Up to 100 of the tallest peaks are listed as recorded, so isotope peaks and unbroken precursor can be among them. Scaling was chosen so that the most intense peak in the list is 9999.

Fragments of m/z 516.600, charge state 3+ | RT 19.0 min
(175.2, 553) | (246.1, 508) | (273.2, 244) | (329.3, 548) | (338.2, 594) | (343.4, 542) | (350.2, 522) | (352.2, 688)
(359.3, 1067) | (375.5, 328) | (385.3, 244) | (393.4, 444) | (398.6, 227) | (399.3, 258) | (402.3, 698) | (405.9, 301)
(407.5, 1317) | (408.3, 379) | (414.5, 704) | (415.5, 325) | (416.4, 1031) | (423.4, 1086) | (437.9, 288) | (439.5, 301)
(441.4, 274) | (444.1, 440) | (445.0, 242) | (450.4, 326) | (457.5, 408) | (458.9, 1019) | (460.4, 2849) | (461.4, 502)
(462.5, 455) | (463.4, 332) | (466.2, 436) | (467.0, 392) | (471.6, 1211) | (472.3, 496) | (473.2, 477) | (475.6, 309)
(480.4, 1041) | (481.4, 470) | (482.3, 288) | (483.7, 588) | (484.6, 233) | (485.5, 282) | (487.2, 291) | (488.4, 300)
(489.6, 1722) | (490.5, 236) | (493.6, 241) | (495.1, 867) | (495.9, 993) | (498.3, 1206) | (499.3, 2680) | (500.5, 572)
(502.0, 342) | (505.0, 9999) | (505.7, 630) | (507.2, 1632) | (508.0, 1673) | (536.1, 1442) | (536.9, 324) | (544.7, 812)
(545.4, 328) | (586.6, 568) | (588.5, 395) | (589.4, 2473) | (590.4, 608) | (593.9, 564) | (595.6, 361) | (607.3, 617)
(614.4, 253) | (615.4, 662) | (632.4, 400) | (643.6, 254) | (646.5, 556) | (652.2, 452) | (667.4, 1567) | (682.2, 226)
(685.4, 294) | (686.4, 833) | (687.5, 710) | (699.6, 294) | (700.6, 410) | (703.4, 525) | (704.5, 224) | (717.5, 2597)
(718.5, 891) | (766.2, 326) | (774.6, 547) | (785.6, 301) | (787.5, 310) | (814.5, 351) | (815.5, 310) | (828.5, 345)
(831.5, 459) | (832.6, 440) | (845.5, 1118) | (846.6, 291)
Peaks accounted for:
175.2,y(1)
246.1,y(2)
359.3,y(3)
416.4,b(7)++
423.4,y(7)++
458.9,y(8)++
460.4,y(4)
461.4,y(4) isotope
480.4,b(8)++
544.7,b(9)++
589.4,y(5)
590.4,y(5) isotope
632.4,b(5)
703.4,b(6)
704.5,b(6) isotope
717.5,y(6)
718.5,y(6) isotope
831.5,b(7)
845.5,y(7)
846.6,y(7) isotope
Sequences that fit:
1. QKDM(ox)IAQQETIAR [secure, 99%]
Modified residues: oxidation on M4 | Chemical formula: C63H110N20O23S | Explained intensity: 27% | Cleavages seen: 8 of 12 | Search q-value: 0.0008 | Measured neutral mass: 1546.778 Da

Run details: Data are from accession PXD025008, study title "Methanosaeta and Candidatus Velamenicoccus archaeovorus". Conditions of this sample: run type: fraction series; organism: Methanosaeta and Candidatus Velamenicoccus archaeovorus (enrichment culture); material: cells; medium: methanogenic medium with limonene as carbon source; fraction: gel slice 10. Cleaved with trypsin. Spectra from LTQ Orbitrap Velos, fragmentation method CID. The fragment scans are low resolution (about ±0.5 m/z).